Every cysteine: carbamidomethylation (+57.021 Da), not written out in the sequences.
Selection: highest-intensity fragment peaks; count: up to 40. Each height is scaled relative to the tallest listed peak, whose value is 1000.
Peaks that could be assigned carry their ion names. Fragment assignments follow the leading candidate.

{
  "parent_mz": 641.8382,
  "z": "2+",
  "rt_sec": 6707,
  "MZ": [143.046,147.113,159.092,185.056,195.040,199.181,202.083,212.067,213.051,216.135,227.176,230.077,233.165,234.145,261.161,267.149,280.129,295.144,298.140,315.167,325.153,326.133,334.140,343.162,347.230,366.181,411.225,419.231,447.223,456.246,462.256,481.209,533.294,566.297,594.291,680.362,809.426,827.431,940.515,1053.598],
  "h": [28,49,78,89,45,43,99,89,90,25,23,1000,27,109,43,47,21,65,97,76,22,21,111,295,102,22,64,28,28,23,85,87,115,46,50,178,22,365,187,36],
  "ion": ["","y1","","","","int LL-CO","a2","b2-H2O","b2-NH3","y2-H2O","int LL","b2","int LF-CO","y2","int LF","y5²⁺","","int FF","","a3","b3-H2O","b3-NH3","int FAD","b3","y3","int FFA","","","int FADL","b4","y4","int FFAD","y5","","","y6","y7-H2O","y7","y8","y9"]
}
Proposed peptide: DNLLFFADLSK
Estimated probability: 0.99
Not ruled out: none
Chemical formula: C60H91N13O18
Precursor error: +1.0 ppm
Intensity explained: 86%
Bond coverage: 9 of 10
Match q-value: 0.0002
Precursor neutral mass: 1281.662 Da

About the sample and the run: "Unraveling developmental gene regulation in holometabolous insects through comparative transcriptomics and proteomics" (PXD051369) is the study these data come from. The origin of the sample is Bombyx mori. Recorded for this sample: material: whole animal; time: egg, freshly laid (white); stage: egg. Protease: trypsin. The mass spectrometer used was Orbitrap Exploris 480, with HCD as the fragmentation method.